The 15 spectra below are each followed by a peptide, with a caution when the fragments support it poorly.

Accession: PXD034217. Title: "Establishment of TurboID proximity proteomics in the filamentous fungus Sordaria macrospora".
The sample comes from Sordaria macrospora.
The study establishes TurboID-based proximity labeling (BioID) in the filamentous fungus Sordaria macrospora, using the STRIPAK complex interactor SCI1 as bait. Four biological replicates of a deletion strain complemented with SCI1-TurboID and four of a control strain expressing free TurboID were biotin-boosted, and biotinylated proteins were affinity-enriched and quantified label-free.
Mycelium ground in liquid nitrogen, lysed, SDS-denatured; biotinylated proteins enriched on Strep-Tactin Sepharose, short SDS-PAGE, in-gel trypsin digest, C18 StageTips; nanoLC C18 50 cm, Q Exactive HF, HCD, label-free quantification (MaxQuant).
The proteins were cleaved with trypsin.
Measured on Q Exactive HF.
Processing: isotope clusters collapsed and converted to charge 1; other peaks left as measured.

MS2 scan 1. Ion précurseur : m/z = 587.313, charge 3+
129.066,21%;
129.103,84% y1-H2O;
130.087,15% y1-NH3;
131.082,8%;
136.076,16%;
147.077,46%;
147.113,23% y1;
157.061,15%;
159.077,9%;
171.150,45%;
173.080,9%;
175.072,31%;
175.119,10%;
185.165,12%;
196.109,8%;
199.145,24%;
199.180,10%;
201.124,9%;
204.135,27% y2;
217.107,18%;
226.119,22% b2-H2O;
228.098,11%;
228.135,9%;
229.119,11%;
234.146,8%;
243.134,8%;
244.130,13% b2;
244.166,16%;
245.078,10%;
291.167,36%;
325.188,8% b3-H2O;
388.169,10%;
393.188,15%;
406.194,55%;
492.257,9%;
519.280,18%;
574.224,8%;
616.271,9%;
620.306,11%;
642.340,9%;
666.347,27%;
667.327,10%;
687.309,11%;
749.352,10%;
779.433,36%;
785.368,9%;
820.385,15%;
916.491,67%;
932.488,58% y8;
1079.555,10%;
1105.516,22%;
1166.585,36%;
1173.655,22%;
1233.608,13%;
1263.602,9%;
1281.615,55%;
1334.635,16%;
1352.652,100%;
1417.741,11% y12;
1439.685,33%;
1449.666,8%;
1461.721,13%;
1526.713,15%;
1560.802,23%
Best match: [Formyl]-SKVDELKPEFQNIGK, 0.20 or S[Formyl]KVDELKPEFQNIGK, 0.15 or something unlisted, 0.65

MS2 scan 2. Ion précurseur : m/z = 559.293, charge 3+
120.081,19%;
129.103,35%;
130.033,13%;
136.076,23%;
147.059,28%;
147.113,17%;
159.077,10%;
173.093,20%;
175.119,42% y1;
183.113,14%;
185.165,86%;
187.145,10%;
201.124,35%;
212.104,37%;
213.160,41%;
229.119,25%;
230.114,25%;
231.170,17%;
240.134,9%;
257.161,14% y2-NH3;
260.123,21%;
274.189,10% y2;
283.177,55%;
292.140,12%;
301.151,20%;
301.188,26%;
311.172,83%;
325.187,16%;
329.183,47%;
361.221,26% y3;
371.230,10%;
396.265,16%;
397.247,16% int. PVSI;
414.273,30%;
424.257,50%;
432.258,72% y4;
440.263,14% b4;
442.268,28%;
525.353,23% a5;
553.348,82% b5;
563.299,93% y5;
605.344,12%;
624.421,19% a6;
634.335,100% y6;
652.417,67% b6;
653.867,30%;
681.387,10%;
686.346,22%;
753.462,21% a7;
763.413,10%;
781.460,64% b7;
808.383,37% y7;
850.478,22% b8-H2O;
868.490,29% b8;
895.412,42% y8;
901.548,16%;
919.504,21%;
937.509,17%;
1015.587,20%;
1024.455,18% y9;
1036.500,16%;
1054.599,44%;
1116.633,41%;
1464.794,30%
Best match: RPVSIVESC[Propionamide]AMASVR, 0.90
Mods: propionamide on C9; Backbone bonds with an ion: 11 of 14

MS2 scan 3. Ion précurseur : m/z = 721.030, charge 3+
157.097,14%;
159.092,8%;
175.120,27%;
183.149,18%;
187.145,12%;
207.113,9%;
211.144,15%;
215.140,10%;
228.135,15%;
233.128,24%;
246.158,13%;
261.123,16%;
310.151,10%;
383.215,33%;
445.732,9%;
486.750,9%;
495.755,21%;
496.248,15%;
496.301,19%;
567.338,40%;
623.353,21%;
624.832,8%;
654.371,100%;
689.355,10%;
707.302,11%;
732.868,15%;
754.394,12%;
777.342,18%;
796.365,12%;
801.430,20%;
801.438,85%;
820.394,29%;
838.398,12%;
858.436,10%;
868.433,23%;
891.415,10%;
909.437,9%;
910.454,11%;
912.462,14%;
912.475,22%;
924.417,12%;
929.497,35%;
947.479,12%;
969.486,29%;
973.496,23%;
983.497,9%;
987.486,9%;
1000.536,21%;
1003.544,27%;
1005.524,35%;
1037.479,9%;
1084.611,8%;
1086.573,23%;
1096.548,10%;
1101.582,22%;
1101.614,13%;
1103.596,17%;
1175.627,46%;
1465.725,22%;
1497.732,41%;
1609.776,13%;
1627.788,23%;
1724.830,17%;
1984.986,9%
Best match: none found

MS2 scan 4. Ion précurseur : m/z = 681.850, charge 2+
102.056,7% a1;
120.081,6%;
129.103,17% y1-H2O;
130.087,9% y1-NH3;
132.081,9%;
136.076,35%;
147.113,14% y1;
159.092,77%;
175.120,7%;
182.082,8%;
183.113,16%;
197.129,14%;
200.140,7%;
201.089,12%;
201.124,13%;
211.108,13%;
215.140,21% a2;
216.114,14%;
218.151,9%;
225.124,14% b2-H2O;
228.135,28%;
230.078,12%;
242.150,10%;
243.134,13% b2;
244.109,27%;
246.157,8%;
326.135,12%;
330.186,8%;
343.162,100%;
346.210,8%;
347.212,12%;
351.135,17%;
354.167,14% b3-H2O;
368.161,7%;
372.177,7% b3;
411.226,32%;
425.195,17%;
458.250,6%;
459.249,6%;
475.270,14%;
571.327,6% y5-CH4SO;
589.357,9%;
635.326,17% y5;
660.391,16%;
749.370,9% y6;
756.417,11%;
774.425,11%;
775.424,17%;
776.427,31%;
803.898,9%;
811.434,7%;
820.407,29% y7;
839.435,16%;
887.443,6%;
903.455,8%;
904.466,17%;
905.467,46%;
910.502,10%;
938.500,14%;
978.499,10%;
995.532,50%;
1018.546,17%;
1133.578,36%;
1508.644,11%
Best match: ELEAVANPIM[Oxidation]MK at M+1, 0.90
Mods: oxidation on M10; Backbone bonds with an ion: 6 of 11

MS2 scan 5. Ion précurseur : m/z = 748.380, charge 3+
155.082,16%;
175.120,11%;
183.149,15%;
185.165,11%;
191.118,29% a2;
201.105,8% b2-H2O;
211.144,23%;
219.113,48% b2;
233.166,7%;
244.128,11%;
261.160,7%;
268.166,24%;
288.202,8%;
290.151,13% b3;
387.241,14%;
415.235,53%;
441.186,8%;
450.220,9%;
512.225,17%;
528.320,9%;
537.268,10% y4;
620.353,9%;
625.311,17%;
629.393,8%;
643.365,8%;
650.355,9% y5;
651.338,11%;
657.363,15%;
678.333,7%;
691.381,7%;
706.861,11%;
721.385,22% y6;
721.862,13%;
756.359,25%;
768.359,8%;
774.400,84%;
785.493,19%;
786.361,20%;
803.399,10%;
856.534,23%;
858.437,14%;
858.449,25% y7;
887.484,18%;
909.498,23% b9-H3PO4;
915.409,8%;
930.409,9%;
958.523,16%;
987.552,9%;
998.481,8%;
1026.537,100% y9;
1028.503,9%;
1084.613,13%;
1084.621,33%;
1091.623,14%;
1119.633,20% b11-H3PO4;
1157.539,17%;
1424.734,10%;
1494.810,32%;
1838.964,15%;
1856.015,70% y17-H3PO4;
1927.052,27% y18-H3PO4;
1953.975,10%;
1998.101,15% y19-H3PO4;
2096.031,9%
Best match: FAAPSRPLS[Phospho]PLPAHALFNEK, 0.80 or FAAPS[Phospho]RPLSPLPAHALFNEK, 0.05

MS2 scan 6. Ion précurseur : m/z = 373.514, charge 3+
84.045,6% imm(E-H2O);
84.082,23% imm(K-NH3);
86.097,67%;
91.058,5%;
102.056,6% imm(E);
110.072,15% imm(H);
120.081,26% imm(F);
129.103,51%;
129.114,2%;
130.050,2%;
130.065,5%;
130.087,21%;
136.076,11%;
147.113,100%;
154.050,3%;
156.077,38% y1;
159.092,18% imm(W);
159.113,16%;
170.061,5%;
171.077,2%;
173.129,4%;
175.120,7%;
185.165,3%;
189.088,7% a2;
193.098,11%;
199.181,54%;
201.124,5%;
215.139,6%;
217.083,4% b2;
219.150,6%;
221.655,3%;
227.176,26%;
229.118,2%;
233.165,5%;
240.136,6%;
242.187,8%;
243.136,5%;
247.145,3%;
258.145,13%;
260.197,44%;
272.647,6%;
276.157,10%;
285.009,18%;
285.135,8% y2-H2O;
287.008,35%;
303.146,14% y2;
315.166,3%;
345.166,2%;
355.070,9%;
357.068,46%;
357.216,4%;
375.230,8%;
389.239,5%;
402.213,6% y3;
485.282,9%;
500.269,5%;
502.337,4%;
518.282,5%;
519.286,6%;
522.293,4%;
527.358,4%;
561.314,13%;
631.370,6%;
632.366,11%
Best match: SEKGEWVFH, 0.45 or something unlisted, 0.55

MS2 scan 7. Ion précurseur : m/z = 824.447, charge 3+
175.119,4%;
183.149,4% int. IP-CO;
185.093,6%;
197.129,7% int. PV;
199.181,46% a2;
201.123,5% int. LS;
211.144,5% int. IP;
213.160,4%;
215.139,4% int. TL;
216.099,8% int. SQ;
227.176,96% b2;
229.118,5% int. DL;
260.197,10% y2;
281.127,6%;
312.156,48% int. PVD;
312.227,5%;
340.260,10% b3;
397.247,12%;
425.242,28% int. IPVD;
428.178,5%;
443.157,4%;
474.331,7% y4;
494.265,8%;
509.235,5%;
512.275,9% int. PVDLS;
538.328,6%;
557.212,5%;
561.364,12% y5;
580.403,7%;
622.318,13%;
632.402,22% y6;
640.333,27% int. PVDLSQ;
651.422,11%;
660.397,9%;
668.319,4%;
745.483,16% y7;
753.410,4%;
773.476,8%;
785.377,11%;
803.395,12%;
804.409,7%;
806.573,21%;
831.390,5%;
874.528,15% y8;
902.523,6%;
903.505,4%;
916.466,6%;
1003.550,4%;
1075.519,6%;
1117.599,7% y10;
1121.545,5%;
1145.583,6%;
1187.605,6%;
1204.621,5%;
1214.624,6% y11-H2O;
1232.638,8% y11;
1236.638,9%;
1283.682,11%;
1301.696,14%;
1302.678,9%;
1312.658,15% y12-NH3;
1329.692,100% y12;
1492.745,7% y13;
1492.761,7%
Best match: ILIPVDLSQYPS[Formyl]NEELASTLLK, 0.90
Mods: formylation on S12; Backbone bonds with an ion: 12 of 21

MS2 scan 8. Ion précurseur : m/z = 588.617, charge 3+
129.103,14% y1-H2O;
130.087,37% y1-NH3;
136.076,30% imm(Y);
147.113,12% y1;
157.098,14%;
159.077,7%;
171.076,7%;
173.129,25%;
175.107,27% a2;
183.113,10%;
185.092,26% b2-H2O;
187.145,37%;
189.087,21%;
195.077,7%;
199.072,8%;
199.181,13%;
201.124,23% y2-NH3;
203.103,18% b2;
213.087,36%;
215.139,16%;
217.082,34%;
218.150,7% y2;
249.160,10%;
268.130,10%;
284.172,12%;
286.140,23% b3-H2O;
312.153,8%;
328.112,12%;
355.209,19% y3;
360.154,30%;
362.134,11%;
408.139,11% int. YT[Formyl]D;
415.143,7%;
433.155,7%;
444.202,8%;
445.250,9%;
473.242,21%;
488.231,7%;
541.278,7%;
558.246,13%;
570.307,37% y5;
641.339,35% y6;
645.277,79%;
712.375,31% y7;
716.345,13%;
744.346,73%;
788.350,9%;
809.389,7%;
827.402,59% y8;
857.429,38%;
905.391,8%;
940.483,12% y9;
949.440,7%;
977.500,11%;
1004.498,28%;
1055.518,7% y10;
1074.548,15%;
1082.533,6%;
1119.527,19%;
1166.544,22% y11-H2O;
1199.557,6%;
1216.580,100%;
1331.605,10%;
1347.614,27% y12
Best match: TTTLYT[Formyl]DIDAASQHAK, 0.90
Mods: formylation on T6; Backbone bonds with an ion: 11 of 15

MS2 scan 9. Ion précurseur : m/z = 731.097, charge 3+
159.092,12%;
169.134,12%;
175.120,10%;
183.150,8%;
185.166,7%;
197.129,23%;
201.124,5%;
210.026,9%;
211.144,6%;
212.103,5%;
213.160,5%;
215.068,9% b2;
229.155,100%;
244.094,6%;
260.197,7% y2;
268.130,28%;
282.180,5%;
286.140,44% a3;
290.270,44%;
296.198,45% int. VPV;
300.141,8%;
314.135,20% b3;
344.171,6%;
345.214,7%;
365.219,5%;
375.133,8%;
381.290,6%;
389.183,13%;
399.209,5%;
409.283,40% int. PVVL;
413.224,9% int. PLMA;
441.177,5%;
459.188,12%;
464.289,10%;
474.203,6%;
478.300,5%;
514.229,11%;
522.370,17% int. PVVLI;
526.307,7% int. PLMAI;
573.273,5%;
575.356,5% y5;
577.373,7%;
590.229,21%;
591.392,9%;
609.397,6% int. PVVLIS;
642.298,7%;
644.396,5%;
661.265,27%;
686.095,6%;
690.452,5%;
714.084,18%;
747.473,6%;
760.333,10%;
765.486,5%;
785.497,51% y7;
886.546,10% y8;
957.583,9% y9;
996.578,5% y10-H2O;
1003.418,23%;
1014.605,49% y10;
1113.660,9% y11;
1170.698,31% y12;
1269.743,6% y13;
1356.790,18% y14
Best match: [Formyl]-EGVPVVLISVGVGATPLMAILK, 0.75 or something unlisted, 0.25

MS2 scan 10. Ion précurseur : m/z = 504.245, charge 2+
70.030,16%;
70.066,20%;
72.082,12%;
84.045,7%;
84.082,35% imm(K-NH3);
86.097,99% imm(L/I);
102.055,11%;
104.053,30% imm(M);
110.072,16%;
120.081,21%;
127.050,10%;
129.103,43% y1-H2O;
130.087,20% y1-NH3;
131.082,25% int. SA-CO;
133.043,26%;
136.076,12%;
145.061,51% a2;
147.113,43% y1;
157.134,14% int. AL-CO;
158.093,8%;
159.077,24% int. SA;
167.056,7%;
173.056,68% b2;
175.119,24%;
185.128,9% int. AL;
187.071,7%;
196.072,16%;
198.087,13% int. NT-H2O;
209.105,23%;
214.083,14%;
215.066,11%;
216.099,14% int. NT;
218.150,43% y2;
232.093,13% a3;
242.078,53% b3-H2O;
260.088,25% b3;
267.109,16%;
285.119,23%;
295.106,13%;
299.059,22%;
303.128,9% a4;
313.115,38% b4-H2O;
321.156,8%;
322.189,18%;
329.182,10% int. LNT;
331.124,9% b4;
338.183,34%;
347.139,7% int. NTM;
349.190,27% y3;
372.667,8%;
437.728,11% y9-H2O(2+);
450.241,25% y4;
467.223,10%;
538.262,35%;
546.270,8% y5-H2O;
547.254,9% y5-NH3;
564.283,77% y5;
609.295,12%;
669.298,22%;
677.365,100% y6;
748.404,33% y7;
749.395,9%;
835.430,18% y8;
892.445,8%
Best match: N[Deamidated]GSALNTMAK, 0.99
Mods: deamidation on N1; Backbone bonds with an ion: 8 of 9

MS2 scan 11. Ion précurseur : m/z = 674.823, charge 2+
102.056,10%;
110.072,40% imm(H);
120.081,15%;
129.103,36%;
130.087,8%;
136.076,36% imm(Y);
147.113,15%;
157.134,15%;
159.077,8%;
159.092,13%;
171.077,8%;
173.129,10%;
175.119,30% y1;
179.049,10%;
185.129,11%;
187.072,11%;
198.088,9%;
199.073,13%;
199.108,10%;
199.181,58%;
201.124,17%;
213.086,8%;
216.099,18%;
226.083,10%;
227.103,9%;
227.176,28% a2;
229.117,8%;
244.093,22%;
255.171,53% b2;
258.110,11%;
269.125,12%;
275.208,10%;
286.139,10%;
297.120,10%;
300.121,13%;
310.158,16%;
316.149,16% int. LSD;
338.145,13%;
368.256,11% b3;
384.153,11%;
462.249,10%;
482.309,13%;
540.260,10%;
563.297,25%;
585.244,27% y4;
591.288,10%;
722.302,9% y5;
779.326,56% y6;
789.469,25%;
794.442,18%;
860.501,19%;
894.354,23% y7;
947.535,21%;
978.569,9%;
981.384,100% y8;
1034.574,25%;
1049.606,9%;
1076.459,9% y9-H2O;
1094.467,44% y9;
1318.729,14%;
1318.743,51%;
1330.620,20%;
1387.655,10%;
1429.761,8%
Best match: [Formyl]-LLLSDGHSC[Carbamidomethyl]YR, 0.75 or something unlisted, 0.25

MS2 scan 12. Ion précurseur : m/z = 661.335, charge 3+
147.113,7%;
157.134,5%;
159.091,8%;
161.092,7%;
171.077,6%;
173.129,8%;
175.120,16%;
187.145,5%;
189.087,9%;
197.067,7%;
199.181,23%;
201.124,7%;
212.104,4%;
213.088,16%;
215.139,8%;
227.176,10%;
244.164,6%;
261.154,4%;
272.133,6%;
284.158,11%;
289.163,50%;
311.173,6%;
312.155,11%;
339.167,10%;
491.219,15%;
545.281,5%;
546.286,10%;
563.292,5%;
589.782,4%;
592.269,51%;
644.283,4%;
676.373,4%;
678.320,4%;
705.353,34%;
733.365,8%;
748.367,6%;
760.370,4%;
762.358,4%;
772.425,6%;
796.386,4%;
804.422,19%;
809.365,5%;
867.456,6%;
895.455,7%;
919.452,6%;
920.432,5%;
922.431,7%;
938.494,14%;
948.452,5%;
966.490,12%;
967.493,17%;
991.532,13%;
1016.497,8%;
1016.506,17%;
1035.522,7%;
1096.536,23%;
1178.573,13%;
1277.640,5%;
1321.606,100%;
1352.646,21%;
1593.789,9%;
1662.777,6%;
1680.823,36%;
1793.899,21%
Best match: no confident match

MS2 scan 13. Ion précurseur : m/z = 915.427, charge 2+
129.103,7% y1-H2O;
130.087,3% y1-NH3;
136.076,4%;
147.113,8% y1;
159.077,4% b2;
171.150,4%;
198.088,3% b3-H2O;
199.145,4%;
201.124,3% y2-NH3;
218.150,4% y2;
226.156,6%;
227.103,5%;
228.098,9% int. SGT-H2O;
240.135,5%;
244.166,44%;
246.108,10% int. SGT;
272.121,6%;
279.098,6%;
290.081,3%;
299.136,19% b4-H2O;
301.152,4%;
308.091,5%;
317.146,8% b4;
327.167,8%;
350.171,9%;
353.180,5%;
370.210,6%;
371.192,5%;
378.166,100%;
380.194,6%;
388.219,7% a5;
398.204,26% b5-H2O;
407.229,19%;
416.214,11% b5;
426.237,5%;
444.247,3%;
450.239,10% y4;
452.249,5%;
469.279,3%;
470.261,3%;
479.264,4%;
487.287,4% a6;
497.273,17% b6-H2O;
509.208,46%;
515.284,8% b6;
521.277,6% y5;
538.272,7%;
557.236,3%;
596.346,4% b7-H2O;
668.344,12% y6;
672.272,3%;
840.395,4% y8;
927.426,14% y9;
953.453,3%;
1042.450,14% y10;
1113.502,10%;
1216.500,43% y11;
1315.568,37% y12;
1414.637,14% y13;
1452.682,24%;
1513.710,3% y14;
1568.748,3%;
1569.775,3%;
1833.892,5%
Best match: ASGTVVVC[Propionamide]DSGDFATMAK, 0.75 or something unlisted, 0.25

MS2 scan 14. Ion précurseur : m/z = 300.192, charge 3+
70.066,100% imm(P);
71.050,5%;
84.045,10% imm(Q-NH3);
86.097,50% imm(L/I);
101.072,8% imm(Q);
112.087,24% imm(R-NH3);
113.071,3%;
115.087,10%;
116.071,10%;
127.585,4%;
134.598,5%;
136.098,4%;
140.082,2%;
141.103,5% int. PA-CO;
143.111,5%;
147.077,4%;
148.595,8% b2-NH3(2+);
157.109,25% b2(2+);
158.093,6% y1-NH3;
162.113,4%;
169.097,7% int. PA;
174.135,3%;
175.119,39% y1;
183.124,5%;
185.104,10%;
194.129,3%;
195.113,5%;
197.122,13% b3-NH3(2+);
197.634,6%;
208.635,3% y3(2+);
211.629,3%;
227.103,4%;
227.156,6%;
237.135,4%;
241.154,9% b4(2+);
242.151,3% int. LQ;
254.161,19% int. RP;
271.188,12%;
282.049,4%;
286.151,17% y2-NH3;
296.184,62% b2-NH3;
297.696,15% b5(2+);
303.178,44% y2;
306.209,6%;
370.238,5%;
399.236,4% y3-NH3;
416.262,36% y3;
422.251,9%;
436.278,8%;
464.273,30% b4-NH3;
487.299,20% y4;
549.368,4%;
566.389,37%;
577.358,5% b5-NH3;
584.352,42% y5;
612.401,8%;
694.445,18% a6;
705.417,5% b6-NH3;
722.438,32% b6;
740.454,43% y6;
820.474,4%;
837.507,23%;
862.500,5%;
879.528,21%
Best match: RRPALQR at M+2, 0.99
Mods: none; Backbone bonds with an ion: 6 of 6

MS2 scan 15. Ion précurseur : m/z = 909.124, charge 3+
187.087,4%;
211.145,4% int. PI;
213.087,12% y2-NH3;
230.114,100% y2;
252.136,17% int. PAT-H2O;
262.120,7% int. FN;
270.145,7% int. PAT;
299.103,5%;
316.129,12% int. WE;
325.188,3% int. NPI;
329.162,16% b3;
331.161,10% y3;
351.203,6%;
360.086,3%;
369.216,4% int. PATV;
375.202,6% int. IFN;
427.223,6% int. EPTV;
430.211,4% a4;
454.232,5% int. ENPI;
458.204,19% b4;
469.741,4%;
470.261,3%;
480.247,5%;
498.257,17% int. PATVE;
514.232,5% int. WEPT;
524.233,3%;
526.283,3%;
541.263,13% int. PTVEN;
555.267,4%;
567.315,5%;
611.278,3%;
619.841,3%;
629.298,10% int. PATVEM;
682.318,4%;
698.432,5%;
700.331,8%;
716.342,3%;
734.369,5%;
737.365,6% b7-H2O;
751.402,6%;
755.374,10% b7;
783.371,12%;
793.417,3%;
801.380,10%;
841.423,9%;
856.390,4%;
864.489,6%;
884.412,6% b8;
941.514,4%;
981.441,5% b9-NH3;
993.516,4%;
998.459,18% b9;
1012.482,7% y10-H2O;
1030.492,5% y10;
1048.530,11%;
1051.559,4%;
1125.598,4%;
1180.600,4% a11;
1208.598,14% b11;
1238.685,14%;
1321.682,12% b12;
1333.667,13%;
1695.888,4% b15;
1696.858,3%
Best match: AAWEPTVENPIIFNLPATVEMATPN, 0.90
Mods: none; Backbone bonds with an ion: 10 of 24; Termini: one end was not made by the enzyme